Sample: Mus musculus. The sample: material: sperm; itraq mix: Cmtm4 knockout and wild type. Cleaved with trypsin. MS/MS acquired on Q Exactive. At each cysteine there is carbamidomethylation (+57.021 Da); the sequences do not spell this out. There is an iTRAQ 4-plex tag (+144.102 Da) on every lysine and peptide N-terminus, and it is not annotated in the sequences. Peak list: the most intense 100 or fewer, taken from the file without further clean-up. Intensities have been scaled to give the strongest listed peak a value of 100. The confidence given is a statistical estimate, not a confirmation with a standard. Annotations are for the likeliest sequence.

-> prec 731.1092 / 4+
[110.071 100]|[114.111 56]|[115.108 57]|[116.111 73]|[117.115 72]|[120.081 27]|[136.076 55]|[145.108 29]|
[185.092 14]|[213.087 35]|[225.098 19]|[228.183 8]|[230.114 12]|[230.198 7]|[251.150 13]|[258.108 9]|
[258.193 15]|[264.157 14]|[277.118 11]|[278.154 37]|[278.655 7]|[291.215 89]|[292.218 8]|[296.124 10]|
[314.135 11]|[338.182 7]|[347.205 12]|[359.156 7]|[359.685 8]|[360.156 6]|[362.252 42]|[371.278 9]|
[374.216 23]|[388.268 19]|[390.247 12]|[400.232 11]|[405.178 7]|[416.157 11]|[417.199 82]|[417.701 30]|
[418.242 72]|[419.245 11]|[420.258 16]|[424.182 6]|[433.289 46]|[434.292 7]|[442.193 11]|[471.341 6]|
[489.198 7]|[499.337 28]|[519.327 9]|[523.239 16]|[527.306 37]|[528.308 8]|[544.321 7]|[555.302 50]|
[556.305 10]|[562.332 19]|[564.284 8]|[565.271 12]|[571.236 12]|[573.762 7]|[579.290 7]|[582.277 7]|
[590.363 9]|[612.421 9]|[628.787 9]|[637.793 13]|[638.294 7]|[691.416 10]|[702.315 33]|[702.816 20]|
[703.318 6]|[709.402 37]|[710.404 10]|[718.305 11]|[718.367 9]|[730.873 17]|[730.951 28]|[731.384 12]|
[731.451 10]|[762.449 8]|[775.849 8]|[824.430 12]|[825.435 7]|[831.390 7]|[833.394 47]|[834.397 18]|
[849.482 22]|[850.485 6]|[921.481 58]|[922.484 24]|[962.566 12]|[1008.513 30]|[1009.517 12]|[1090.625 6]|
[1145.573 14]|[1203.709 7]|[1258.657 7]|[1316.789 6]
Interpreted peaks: 291.215 y(1) | 362.252 y(2) | 433.289 y(3) | 562.332 y(4) | 709.402 y(5) | 824.430 y(6) | 921.481 y(7) | 1008.513 y(8) | 1145.573 y(9) | 1258.657 y(10) | 347.205 b(2) | 418.242 b(3) | 555.302 b(4) | 278.154 b(4)^2 | 718.367 b(5) | 359.685 b(5)^2 | 833.394 b(6) | 417.199 b(6)^2 | 523.239 b(8)^2 | 573.762 b(9)^2 | 637.793 b(10)^2 | 702.315 b(11)^2 | 775.849 b(12)^2 | 544.321 y(4)-H2O | 564.284 y(9)-H2O^2 | 400.232 b(3)-H2O | 628.787 b(10)-H2O^2 | 390.247 a(3) | 527.306 a(4) | 185.092 int SP | 213.087 int DP | 225.098 int HS | 230.114 int TQ | 251.150 int LH | 258.108 int QE | 277.118 int EF | 296.124 int PDT-H2O | 314.135 int PDT | 338.182 int LHS | 359.156 int TQE | 360.156 int PDF | 405.178 int QEF | 416.157 int HYD | 442.193 int PDTQ | 489.198 int PDFE | 571.236 int PDTQE | 718.305 int PDTQEF | 110.071 immonium H | 120.081 immonium F | 136.076 immonium Y | 145.108 tag ion | 114.111 reporter | 115.108 reporter | 116.111 reporter | 117.115 reporter | 278.655 b(4)^2 13C | 292.218 y(1) 13C | 417.701 b(6)^2 13C | 419.245 b(3) 13C | 434.292 y(3) 13C | 528.308 a(4) 13C | 556.305 b(4) 13C | 638.294 b(10)^2 13C | 702.816 b(11)^2 13C | 703.318 b(11)^2 13C2 | 710.404 y(5) 13C | 825.435 y(6) 13C | 834.397 b(6) 13C | 922.484 y(7) 13C | 1009.517 y(8) 13C
Leading candidate: TTAHYDPDTQEFILHSPDFEAAK
ID confidence: 0.99
Other possibilities: none found
Modified residues: only the fixed ones
Molecular formula: C126[13C]6H193N31[15N]2O42
Precursor error: -1.6 ppm
Intensity explained: 83%
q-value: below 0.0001
Order not shown by the fragments: T1-T2, P7-D8